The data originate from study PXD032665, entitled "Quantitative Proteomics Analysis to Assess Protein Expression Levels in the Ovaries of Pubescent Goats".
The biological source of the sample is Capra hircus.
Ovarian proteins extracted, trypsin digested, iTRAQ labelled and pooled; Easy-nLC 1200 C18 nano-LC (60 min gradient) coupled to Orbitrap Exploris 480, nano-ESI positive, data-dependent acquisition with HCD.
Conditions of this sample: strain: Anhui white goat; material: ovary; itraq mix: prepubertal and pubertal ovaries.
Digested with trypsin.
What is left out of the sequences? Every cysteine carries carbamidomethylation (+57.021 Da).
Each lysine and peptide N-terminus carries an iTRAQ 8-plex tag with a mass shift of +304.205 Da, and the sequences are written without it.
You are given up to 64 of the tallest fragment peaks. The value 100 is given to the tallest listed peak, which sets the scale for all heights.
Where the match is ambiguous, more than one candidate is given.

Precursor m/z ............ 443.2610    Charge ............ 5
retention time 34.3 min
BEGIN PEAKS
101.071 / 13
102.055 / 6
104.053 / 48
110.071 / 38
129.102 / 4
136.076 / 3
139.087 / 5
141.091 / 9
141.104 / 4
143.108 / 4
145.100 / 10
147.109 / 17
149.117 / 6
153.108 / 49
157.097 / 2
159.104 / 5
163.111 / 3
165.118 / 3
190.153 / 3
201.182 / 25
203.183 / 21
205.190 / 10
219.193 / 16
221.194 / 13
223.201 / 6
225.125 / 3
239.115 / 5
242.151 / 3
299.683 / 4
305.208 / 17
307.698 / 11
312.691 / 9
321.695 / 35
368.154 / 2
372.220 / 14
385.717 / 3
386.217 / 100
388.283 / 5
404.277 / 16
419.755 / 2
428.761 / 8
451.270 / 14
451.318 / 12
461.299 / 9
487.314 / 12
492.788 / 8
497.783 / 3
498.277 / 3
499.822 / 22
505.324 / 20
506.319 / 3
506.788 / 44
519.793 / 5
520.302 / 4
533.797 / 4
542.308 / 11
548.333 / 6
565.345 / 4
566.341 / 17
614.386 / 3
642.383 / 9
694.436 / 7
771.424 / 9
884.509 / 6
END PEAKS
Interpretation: VTHELQAMKDK
Probability correct: 99%
Formula: C76[13C]21H166N25[15N]3O27S
Precursor error: -5.7 ppm
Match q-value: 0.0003
From protein: Proteasome 26S subunit, ATPase 3 (PSMC3, A0A452E356)
Location: 65-75
Protein's organism: Capra hircus
Precursor neutral mass: 2211.269 Da
Identified fragments:
BEGIN PEAKS
101.071 / 13 <Imm-Q>
102.055 / 6 <Imm-E>
104.053 / 48 <Imm-M>
110.071 / 38 <Imm-H>
129.102 / 4 <n/a>
136.076 / 3 <n/a>
139.087 / 5 <n/a>
141.091 / 9 <n/a>
141.104 / 4 <n/a>
143.108 / 4 <n/a>
145.100 / 10 <n/a>
147.109 / 17 <n/a>
149.117 / 6 <n/a>
153.108 / 49 <n/a>
157.097 / 2 <n/a>
159.104 / 5 <n/a>
163.111 / 3 <n/a>
165.118 / 3 <n/a>
190.153 / 3 <n/a>
201.182 / 25 <n/a>
203.183 / 21 <n/a>
205.190 / 10 <n/a>
219.193 / 16 <n/a>
221.194 / 13 <n/a>
223.201 / 6 <n/a>
225.125 / 3 <n/a>
239.115 / 5 <n/a>
242.151 / 3 <n/a>
299.683 / 4 <n/a>
305.208 / 17 <intact tag>
307.698 / 11 <n/a>
312.691 / 9 <b3-H2O++>
321.695 / 35 <b3++>
368.154 / 2 <int THE>
372.220 / 14 <n/a>
385.717 / 3 <n/a>
386.217 / 100 <b4++>
388.283 / 5 <n/a>
404.277 / 16 <b1>
419.755 / 2 <n/a>
428.761 / 8 <n/a>
451.270 / 14 <n/a>
451.318 / 12 <y1>
461.299 / 9 <n/a>
487.314 / 12 <b2-H2O>
492.788 / 8 <n/a>
497.783 / 3 <b6-H2O++>
498.277 / 3 <b6-NH3++>
499.822 / 22 <y3++>
505.324 / 20 <b2>
506.319 / 3 <n/a>
506.788 / 44 <b6++>
519.793 / 5 <n/a>
520.302 / 4 <n/a>
533.797 / 4 <b7-NH3++>
542.308 / 11 <b7++>
548.333 / 6 <y2-H2O>
565.345 / 4 <y4++>
566.341 / 17 <y2>
614.386 / 3 <a3>
642.383 / 9 <b3>
694.436 / 7 <n/a>
771.424 / 9 <b4>
884.509 / 6 <b5>
END PEAKS